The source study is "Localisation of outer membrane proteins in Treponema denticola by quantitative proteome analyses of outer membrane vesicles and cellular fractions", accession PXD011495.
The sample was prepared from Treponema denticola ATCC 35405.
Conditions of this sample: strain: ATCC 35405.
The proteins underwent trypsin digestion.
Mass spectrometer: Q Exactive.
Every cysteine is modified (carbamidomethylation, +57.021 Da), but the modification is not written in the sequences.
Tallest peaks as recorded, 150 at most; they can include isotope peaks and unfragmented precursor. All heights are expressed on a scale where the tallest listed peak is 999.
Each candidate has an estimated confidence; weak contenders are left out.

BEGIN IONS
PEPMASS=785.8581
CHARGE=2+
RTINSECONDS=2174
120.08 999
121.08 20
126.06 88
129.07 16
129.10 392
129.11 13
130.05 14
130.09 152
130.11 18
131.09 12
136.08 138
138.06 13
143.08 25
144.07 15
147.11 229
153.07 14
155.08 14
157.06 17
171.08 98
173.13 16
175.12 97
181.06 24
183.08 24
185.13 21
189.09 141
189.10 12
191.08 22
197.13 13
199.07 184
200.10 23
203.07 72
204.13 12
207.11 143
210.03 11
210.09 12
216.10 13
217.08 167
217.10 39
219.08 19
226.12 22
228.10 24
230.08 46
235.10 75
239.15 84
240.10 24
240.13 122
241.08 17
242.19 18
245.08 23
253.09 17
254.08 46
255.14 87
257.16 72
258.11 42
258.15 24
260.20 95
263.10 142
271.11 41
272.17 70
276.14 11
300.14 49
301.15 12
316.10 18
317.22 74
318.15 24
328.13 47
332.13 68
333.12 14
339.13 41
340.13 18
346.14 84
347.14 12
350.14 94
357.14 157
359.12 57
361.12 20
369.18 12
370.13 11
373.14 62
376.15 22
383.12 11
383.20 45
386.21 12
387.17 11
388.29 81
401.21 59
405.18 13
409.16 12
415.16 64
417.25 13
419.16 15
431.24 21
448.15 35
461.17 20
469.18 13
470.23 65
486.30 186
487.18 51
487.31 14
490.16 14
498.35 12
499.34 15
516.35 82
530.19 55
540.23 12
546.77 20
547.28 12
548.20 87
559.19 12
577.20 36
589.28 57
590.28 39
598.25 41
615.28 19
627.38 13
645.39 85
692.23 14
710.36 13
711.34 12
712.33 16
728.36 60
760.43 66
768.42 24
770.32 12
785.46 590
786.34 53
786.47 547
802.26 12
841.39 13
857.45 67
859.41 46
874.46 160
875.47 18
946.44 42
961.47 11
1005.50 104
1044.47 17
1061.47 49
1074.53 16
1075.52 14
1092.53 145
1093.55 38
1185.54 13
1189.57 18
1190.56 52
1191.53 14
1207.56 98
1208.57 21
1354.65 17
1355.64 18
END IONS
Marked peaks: {"120.08": "F immonium", "129.10": "y1-18", "147.11": "y1", "199.07": "b2-18", "217.08": "b2", "874.46": "y7", "130.09": "y1-17", "1092.53": "y9", "263.10": "internal-FD", "189.09": "a2", "1005.50": "y8", "1207.56": "y10", "260.20": "y2", "350.14": "internal-SFD", "548.20": "b5-18", "645.39": "y5", "346.14": "b3-18", "516.35": "y4", "388.29": "y3", "203.07": "internal-DS", "257.16": "internal-QK", "332.13": "internal-SFD-18", "857.45": "y7-17", "760.43": "y6", "373.14": "internal-DEQ", "359.12": "internal-NDE", "487.18": "internal-NDEQ", "230.08": "internal-ND", "258.11": "internal-EQ", "448.15": "internal-DSMN", "240.10": "internal-EQ-18", "245.08": "internal-DE", "191.08": "internal-SM-28", "1208.57": "y10 M+1", "361.12": "internal-MND", "546.77": "y9^2+", "461.17": "b4-18", "121.08": "F immonium M+1", "219.08": "internal-SM", "242.19": "y2-18", "1189.57": "y10-18", "875.47": "y7 M+1", "712.33": "y12-18^2+", "1074.53": "y9-18", "333.12": "internal-SMN", "490.16": "internal-MNDE", "1075.52": "y9-18 M+1", "627.38": "y5-18", "131.09": "y1-17 M+1", "347.14": "b3-18 M+1", "386.21": "internal-EQK", "547.28": "y9^2+ M+1"}
Peptide call: ESFDSMNDEQKIK
Certainty: 99%
Close rivals: -
Elemental formula: C65H103N17O26S
Matched intensity: 50%
Protein match: Modulator of DNA gyrase family protein (TDE_1309, Q73N47)
Protein's organism: Treponema denticola
Order not fixed by the main ion series: E1-S2